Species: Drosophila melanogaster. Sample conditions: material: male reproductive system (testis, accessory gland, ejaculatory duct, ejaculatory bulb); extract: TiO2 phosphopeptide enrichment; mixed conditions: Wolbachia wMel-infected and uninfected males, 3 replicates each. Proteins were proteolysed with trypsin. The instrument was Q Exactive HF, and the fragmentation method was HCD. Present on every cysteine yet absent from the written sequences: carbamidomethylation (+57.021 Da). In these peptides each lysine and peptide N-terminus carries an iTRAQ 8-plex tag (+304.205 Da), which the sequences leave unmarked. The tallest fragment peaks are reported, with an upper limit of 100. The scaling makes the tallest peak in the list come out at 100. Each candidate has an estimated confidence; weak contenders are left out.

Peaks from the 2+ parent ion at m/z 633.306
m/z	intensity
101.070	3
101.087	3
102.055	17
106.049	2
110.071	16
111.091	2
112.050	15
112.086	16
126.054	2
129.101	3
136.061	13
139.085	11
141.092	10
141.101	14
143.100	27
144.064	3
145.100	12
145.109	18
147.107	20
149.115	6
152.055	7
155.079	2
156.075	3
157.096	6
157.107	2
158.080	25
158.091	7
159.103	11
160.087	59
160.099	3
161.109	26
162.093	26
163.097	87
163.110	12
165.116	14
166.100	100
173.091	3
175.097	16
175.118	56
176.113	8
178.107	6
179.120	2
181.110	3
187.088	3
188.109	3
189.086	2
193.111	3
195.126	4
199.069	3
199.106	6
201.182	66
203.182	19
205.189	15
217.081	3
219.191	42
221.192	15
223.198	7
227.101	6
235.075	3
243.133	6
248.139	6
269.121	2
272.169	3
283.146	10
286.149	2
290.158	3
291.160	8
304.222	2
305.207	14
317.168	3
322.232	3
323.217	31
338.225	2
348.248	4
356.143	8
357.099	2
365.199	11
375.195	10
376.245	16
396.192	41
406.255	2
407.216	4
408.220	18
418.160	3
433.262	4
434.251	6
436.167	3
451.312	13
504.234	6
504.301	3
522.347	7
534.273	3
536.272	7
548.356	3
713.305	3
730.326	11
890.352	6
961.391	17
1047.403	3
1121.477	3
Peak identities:
* 175.118 = y1 +R
* 375.195 = y3 +AE
* 504.234 = y4 +E
* 730.326 = y6 +PE
* 890.352 = y7 +C
* 376.245 = b1 +A
* 536.272 = b2 +C
* 157.107 = y1-H2O
* 158.091 = y1-NH3
* 286.149 = y2-H2O
* 713.305 = y6-NH3
* 348.248 = a1
* 102.055 = immonium E
* 112.086 = immonium R-NH3
* 305.207 = whole tag
Potential peptides:
* ACPEEAER - 90%
Calculated monoisotopic mass: 1264.6025 Da
From protein: CCHC-type zinc finger nucleic acid binding protein (CNBP, Q8T8R1)
Neutral mass: 1264.597 Da